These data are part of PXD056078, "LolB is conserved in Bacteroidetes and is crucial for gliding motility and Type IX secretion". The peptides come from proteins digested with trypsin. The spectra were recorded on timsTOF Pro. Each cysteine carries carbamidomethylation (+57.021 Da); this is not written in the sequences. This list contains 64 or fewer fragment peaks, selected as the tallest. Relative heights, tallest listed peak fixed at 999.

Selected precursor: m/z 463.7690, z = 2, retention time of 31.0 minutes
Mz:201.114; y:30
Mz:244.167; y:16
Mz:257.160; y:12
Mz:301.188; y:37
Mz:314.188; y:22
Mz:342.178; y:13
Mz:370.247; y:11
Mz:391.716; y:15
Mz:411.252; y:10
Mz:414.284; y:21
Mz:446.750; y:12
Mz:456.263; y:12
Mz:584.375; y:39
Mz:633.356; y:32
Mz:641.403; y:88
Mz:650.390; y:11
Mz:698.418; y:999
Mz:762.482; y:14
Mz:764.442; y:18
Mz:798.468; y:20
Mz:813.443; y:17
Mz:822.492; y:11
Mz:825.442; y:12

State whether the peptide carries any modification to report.
No, nothing to report.

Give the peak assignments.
[(244.167, "y2"), (301.188, "y3"), (584.375, "y6"), (641.403, "y7"), (698.418, "y8")]

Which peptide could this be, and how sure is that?
DIGGGLIGPK
Chance of being right: 0.99

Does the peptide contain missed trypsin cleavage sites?
No missed sites.

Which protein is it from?
non-specific protein-tyrosine kinase (BKM63_03140, A0A1J7CNS2), residues 501 to 510 (not unique: other genes encoding it, 1).

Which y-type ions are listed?
y2, y3, y6, y7 and y8.

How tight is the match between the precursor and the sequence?
Theory gives m/z 463.7689; the error is then +0.2 ppm.